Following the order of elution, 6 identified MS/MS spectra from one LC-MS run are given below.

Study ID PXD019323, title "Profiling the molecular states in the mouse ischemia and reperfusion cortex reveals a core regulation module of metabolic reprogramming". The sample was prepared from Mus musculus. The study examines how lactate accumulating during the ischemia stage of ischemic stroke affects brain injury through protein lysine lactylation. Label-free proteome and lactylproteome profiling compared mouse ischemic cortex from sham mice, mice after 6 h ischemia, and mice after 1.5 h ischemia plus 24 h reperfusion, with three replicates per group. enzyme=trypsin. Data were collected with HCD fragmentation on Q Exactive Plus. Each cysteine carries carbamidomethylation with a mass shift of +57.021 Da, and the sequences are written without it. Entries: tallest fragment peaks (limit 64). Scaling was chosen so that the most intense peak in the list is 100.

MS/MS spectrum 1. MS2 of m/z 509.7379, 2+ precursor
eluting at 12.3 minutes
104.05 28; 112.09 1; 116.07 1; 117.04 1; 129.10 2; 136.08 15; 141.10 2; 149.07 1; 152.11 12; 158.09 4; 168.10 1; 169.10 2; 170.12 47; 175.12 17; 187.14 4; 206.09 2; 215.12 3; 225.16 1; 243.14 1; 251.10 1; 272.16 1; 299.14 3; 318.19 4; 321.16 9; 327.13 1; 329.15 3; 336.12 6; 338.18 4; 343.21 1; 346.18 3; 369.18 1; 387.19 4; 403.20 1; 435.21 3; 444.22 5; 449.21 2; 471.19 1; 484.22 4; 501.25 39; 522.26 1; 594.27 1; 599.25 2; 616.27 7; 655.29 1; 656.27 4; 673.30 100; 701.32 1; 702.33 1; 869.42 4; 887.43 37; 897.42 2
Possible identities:
1) MK[hydroxyisobutyryl]GDYYR, probability 0.90
Fragment assignments:
| m/z | ion |
|---|---|
| 175.12 | y1 |
| 338.18 | y2 |
| 501.25 | y3 |
| 616.27 | y4 |
| 673.30 | y5 |
| 887.43 | y6 |
| 444.22 | y6 2+ |
| 346.18 | b2 |
| 403.20 | b3 |
| 158.09 | y1-NH3 |
| 321.16 | y2-NH3 |
| 484.22 | y3-NH3 |
| 599.25 | y4-NH3 |
| 655.29 | y5-H2O |
| 656.27 | y5-NH3 |
| 869.42 | y6-H2O |
| 435.21 | y6-H2O 2+ |
| 329.15 | b2-NH3 |
| 251.10 | b4-NH3 2+ |
| 318.19 | a2 |
| 272.16 | internal K[hydroxyisobutyryl]G |
| 299.14 | internal YY-CO |
| 327.13 | internal YY |
| 336.12 | internal GDY |
| 387.19 | internal K[hydroxyisobutyryl]GD |
| 104.05 | imm(M) |
| 112.09 | imm(R-NH3) |
| 136.08 | imm(Y) |

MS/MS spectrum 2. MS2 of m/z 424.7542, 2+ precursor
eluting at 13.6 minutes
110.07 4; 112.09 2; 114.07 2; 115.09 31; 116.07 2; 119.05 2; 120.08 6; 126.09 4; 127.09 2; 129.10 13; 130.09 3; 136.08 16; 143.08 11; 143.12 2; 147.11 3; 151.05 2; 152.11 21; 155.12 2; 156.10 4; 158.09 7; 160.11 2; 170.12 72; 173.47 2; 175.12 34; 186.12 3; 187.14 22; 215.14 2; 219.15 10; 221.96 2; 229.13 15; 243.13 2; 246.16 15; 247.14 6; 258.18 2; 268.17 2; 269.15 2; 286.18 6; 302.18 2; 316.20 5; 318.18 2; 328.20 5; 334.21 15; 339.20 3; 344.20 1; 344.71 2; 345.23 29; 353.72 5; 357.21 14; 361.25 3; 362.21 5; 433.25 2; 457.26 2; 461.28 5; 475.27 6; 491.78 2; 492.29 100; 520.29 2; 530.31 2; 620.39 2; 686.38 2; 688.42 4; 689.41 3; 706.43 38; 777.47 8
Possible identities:
1) AAK[hydroxyisobutyryl]FVAR, probability 0.90
Fragment assignments:
| m/z | ion |
|---|---|
| 175.12 | y1 |
| 246.16 | y2 |
| 345.23 | y3 |
| 492.29 | y4 |
| 706.43 | y5 |
| 353.72 | y5 2+ |
| 777.47 | y6 |
| 143.08 | b2 |
| 357.21 | b3 |
| 158.09 | y1-NH3 |
| 229.13 | y2-NH3 |
| 328.20 | y3-NH3 |
| 475.27 | y4-NH3 |
| 339.20 | b3-H2O |
| 115.09 | a2 |
| 219.15 | internal FV-CO |
| 247.14 | internal FV |
| 258.18 | internal AK[hydroxyisobutyryl]-CO |
| 286.18 | internal AK[hydroxyisobutyryl] |
| 318.18 | internal FVA |
| 334.21 | internal K[hydroxyisobutyryl]F-CO |
| 362.21 | internal K[hydroxyisobutyryl]F |
| 433.25 | internal AK[hydroxyisobutyryl]F |
| 112.09 | imm(R-NH3) |
| 120.08 | imm(F) |

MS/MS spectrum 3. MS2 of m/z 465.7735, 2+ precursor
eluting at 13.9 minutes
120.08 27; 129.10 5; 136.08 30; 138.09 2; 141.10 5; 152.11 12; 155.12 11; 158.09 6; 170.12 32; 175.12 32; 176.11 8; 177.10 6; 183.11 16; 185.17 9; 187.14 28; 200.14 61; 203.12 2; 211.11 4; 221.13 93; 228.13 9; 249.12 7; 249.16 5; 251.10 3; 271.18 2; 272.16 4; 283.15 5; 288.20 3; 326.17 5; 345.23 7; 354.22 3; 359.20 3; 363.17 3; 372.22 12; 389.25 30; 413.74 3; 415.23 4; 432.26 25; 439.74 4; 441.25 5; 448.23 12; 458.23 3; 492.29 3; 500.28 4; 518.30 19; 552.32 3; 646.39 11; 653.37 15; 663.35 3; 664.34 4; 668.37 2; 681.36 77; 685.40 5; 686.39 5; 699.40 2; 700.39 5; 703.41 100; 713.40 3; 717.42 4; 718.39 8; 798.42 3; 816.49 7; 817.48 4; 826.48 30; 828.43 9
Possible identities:
1) NLGK[hydroxyisobutyryl]SGLR, probability 0.90
Fragment assignments:
| m/z | ion |
|---|---|
| 175.12 | y1 |
| 288.20 | y2 |
| 345.23 | y3 |
| 432.26 | y4 |
| 646.39 | y5 |
| 703.41 | y6 |
| 228.13 | b2 |
| 158.09 | y1-NH3 |
| 271.18 | y2-NH3 |
| 415.23 | y4-NH3 |
| 685.40 | y6-H2O |
| 686.39 | y6-NH3 |
| 211.11 | b2-NH3 |
| 200.14 | a2 |
| 359.20 | internal GK[hydroxyisobutyryl]S |

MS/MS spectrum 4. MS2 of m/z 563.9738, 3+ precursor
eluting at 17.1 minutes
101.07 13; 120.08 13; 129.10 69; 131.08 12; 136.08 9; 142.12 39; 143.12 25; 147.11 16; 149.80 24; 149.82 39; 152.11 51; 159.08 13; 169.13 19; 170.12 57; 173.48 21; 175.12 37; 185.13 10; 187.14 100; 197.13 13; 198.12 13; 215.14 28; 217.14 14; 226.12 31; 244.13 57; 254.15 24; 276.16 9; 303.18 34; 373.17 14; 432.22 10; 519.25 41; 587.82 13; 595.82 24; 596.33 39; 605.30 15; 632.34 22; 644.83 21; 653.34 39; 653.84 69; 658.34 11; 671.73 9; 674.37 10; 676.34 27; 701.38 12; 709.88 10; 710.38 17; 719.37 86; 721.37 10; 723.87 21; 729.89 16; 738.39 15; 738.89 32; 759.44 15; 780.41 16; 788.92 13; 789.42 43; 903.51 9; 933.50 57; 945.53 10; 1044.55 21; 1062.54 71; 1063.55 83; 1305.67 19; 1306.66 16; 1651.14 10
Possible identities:
1) LTGLDKEK[hydroxyisobutyryl]SLSEQR, probability 0.90
Fragment assignments:
| m/z | ion |
|---|---|
| 175.12 | y1 |
| 303.18 | y2 |
| 432.22 | y3 |
| 519.25 | y4 |
| 632.34 | y5 |
| 719.37 | y6 |
| 933.50 | y7 |
| 1062.54 | y8 |
| 595.82 | y9 2+ |
| 1305.67 | y10 |
| 653.34 | y10 2+ |
| 709.88 | y11 2+ |
| 738.39 | y12 2+ |
| 788.92 | y13 2+ |
| 215.14 | b2 |
| 1044.55 | y8-H2O |
| 701.38 | y11-NH3 2+ |
| 729.89 | y12-NH3 2+ |
| 780.41 | y13-NH3 2+ |
| 197.13 | b2-H2O |
| 254.15 | b3-H2O |
| 187.14 | a2 |
| 131.08 | internal TG-CO |
| 159.08 | internal TG |
| 244.13 | internal DK |
| 373.17 | internal DKE |
| 101.07 | imm(Q) |
| 710.38 | y11 2+ isotope |
| 1063.55 | y8 isotope |

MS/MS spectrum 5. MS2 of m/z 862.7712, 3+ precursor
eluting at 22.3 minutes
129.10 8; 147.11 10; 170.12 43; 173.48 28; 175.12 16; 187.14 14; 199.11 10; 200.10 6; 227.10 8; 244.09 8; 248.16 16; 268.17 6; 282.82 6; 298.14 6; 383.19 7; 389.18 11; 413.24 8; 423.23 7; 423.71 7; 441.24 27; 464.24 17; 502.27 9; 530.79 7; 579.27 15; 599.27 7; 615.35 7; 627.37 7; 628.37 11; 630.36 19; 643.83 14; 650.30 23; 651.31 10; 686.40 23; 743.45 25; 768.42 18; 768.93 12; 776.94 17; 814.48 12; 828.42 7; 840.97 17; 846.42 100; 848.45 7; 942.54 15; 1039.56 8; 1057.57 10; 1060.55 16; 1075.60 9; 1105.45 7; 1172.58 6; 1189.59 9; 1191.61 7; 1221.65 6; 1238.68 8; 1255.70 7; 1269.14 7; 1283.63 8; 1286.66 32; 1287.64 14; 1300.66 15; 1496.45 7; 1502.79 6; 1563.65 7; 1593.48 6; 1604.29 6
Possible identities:
1) KPYQLIAQDNEPEK[hydroxyisobutyryl]PVADSETK, probability 0.90
Fragment assignments:
| m/z | ion |
|---|---|
| 147.11 | y1 |
| 248.16 | y2 |
| 464.24 | y4 |
| 579.27 | y5 |
| 650.30 | y6 |
| 846.42 | y8 |
| 423.71 | y8 2+ |
| 1060.55 | y9 |
| 530.79 | y9 2+ |
| 1189.59 | y10 |
| 1286.66 | y11 |
| 643.83 | y11 2+ |
| 630.36 | b5 |
| 743.45 | b6 |
| 814.48 | b7 |
| 942.54 | b8 |
| 1057.57 | b9 |
| 1300.66 | b11 |
| 129.10 | y1-H2O |
| 828.42 | y8-H2O |
| 1172.58 | y10-NH3 |
| 1039.56 | b9-H2O |
| 1283.63 | b11-NH3 |
| 199.11 | internal EP-CO |
| 200.10 | internal AQ |
| 227.10 | internal EP |
| 244.09 | internal QD |
| 268.17 | internal PVA |
| 389.18 | internal PYQ |
| 502.27 | internal PYQL |
| 599.27 | internal PVADSE |
| 615.35 | internal PYQLI |

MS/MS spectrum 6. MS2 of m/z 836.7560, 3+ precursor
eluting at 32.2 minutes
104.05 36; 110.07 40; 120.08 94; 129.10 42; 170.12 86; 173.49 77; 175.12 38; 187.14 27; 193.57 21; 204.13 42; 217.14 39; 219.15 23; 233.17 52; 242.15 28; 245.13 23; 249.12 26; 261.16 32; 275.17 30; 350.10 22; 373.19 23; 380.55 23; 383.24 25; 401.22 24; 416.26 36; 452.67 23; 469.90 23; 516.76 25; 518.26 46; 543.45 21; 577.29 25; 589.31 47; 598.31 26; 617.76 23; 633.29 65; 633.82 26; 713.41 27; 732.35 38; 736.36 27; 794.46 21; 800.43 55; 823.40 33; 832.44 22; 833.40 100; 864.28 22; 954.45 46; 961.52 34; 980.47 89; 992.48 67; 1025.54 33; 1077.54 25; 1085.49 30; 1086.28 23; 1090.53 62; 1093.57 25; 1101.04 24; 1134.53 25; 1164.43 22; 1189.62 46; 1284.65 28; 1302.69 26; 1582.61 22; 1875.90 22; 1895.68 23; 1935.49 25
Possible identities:
1) LFK[hydroxyisobutyryl]THSPQTSAMLFTVDNEAGK, probability 0.90
Fragment assignments:
| m/z | ion |
|---|---|
| 204.13 | y2 |
| 275.17 | y3 |
| 518.26 | y5 |
| 633.29 | y6 |
| 732.35 | y7 |
| 833.40 | y8 |
| 980.47 | y9 |
| 261.16 | b2 |
| 800.43 | b6 |
| 1025.54 | b8 |
| 1284.65 | b11 |
| 129.10 | y1-H2O |
| 598.31 | b10-H2O 2+ |
| 633.82 | b11-H2O 2+ |
| 233.17 | a2 |
| 104.05 | imm(M) |
| 110.07 | imm(H) |
| 120.08 | imm(F) |